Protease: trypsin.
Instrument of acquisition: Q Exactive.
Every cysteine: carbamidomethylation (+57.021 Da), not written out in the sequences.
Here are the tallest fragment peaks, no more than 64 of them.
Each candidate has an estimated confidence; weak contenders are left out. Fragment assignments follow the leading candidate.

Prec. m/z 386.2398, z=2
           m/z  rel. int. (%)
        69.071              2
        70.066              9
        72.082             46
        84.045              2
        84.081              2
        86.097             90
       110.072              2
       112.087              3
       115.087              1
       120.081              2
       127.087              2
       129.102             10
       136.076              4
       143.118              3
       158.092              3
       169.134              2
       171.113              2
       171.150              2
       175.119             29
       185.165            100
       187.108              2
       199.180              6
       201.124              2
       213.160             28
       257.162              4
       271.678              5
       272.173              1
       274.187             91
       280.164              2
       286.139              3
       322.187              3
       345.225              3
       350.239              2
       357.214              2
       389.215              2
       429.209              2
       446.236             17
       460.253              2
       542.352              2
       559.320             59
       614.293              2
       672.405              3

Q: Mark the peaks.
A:
175.12 → y1 +R
274.19 → y2 +V
389.22 → y3 +D
446.24 → y4 +G
559.32 → y5 +I
280.16 → y5^2
672.41 → y6 +I
213.16 → b2 +VI
158.09 → y1-NH3
257.16 → y2-NH3
429.21 → y4-NH3
185.17 → a2
143.12 → int. IG-CO
171.11 → int. IG
286.14 → int. IGD
72.08 → imm(V)
86.10 → imm(L/I)
112.09 → imm(R-NH3)

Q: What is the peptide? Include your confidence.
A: VIIGDVR (confidence 99%)